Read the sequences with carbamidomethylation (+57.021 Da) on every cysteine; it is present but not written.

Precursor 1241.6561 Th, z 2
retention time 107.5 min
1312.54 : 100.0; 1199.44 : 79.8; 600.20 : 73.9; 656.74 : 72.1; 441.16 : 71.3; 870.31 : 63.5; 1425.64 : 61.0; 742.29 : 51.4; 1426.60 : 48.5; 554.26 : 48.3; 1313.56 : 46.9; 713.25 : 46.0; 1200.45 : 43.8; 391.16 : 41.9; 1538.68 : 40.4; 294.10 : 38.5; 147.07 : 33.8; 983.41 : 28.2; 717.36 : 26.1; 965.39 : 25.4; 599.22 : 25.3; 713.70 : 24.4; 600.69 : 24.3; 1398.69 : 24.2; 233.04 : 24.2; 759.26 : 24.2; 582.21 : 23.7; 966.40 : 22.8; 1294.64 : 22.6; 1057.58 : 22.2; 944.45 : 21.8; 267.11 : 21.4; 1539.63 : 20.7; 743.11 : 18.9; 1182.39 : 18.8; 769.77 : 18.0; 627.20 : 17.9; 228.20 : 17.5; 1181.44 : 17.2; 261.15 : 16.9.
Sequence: LFNDHDQLTDLILLNYIFFK
Match confidence: 0.99
Mods: none
Formula: C119H176N26O32
Calculated mass: 2481.2944 Da
Error: +1.3 ppm
Explained intensity: 86%
Bond coverage: 15 of 19
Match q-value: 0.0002
Neutral mass: 2481.298 Da
Fragment assignments: b11 = 1312.54, b10 = 1199.44, b10++ = 600.20, b11++ = 656.74, y3 = 441.16, b7 = 870.31, b12 = 1425.64, b6 = 742.29, b12 M+1 = 1426.60, y4 = 554.26, b11 M+1 = 1313.56, b12++ = 713.25, b10 M+1 = 1200.45, b13 = 1538.68, y2 = 294.10, y1 = 147.07, b8 = 983.41, y5 = 717.36, b8-H2O = 965.39, a5 = 599.22, y11 = 1398.69, a2 = 233.04, b11-H2O = 1294.64, y8 = 1057.58, y7 = 944.45, b13 M+1 = 1539.63, b6 M+1 = 743.11, b10-NH3 = 1182.39, b13++ = 769.77, b5 = 627.20, b10-H2O = 1181.44, b2 = 261.15

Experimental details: The peptides result from digestion with trypsin. The fragmentation method was HCD. Low-resolution MS/MS; allow 0.5 m/z on fragment masses.